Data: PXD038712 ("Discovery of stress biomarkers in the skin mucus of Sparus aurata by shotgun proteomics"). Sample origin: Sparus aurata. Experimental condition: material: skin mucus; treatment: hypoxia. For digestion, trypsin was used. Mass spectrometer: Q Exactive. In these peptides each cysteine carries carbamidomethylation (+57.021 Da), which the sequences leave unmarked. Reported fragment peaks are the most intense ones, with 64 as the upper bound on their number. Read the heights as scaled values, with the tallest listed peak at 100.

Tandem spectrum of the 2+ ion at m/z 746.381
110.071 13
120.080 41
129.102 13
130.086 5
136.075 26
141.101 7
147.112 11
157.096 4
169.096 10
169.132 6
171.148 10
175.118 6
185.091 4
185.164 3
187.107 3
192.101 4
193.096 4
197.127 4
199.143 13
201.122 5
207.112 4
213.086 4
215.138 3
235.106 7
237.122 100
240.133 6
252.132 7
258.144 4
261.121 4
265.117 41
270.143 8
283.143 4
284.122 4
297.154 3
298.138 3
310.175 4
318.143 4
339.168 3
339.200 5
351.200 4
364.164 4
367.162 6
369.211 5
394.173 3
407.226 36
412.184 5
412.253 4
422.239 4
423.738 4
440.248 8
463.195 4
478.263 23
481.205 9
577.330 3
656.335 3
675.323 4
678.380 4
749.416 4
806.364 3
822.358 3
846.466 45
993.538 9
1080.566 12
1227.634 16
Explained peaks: y1 = 147.112, y2 = 310.175, y3 = 407.226, y4 = 478.263, y5 = 577.330, y6 = 678.380, y7 = 749.416, y8 = 846.466, y8^2 = 423.738, y9 = 993.538, y10 = 1080.566, y11 = 1227.634, b2 = 265.117, b3 = 412.184, y1-H2O = 129.102, y1-NH3 = 130.086, b3-H2O = 394.173, b4-H2O = 481.205, a2 = 237.122, int. PA-CO = 141.101, int. PA = 169.096, int. TV = 201.122, int. FS-CO = 207.112, int. FS = 235.106, int. PAT-H2O = 252.132, int. PY = 261.121, int. PAT = 270.143, int. PATV = 369.211, int. PATVA = 440.248, imm F = 120.080, imm Y = 136.075
Sequence: TYFSFPATVAPYK
How sure: 0.99
Formula: C74H102N14O19 | Calculated monoisotopic mass: 1490.7446 Da | Bond coverage: 11 of 12 | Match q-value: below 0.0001 | Residues whose order the peaks leave open: T1-Y2